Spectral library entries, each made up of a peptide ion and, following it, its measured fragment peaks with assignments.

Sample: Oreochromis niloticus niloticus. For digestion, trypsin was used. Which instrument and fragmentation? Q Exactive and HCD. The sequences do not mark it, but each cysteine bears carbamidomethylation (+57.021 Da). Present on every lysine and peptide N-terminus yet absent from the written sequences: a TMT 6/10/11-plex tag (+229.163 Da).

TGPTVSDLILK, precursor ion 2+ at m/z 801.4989
[110.072,83]
[120.081,63]
[173.150,170]
[175.120,62]
[175.157,50]
[176.160,59]
[186.153,81]
[188.160,87]
[230.171,1000] (tag ion)
[248.181,130]
[287.192,97]
[301.208,64]
[303.224,169] (a1)
[331.218,315] (b1)
[376.276,612] (y1)
[388.240,249] (b2)
[489.361,382] (y2)
[586.338,131] (b4)
[602.447,123] (y3)
[657.416,116] (a5)
[685.411,140] (b5)
[715.530,292] (y4)
[716.525,90]
[772.442,58] (b6)
[779.486,106]
[792.495,219] (precursor-H2O^2+)
[830.556,68] (y5)
[887.469,416] (b7)
[917.590,194] (y6)
[1000.551,196] (b8)
[1113.637,184] (b9)
[1214.757,110] (y9)
[1226.725,89] (b10)
[1271.785,130] (y10)
[1372.824,96]
[1429.853,72]
[1443.862,49]
[1444.867,164]
[1446.873,329]
[1447.876,361]
How sure: 99%

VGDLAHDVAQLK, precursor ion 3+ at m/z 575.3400
[101.071,95] (Q immonium)
[102.055,51]
[104.053,72]
[110.071,1000] (H immonium)
[120.081,181]
[136.076,158]
[159.091,66]
[175.119,134]
[183.149,40]
[211.144,39]
[230.170,396] (tag ion)
[248.180,379]
[253.093,122] (int. HD)
[301.244,36] (a1)
[329.238,37] (b1)
[343.254,36]
[358.228,40]
[376.275,405] (y1)
[411.737,80] (b6^2+)
[433.259,35]
[444.293,34]
[450.297,36]
[469.250,319] (b7^2+)
[472.295,38]
[489.270,39]
[489.360,153] (y2)
[501.287,167] (b3)
[518.785,44] (b8^2+)
[559.319,46]
[585.381,90]
[586.377,45] (a4)
[602.351,52]
[614.371,108] (b4)
[617.419,69] (y3)
[685.408,233] (b5)
[688.455,122] (y4)
[696.376,38]
[787.522,33] (y5)
[899.584,38]
[902.552,41] (y6)
How sure: 99%

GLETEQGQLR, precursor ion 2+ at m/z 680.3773
[101.072,155] (Q immonium)
[102.056,81] (E immonium)
[110.072,284]
[112.088,44] (R-NH3 immonium)
[115.087,78]
[116.071,64]
[156.123,65]
[158.093,154] (y1-NH3)
[175.119,573] (y1)
[186.088,45]
[188.160,132]
[226.120,43]
[230.171,1000] (tag ion)
[248.181,341]
[287.193,118] (b1)
[317.202,80]
[322.188,93]
[372.282,87] (a2)
[376.276,134]
[377.240,86]
[394.246,43]
[400.276,61] (b2)
[470.769,93]
[492.268,398]
[501.325,82] (a3)
[529.321,172] (b3)
[560.364,122]
[601.343,86] (y5)
[616.351,75]
[630.368,43] (b4)
[664.317,149]
[671.374,110] (precursor-H2O^2+)
[759.406,171] (b5)
[831.434,132] (y7)
[940.532,105]
[944.486,89] (b7)
[1072.551,125] (b8)
[1201.613,123]
[1202.617,288]
[1204.626,324]
How sure: 99%

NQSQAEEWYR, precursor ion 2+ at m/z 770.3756
[101.071,74] (Q immonium)
[102.055,135] (E immonium)
[110.072,252]
[112.087,98] (R-NH3 immonium)
[116.071,83]
[136.076,345] (Y immonium)
[158.093,161] (y1-NH3)
[159.092,611] (W immonium)
[175.119,828] (y1)
[176.160,142]
[188.160,150]
[206.093,116]
[215.085,81]
[230.171,840] (tag ion)
[248.181,364]
[316.219,106] (a1)
[321.156,215] (y2-NH3)
[338.183,91] (y2)
[344.214,334] (b1)
[376.277,141]
[444.277,96] (a2)
[472.273,197] (b2)
[507.236,72] (y3-NH3)
[524.263,284] (y3)
[559.305,127] (b3)
[653.306,182] (y4)
[687.364,211] (b4)
[758.401,170] (b5)
[761.365,79] (precursor-H2O^2+)
[761.863,319] (precursor-NH3^2+)
[853.386,96] (y6)
[887.445,279] (b6)
[988.490,89] (a7)
[1016.486,454] (b7)
[1068.476,155] (y8)
[1196.536,107] (y9)
[1202.566,108] (b8)
[1310.580,117]
[1364.593,149]
[1381.617,1000]
How sure: 99%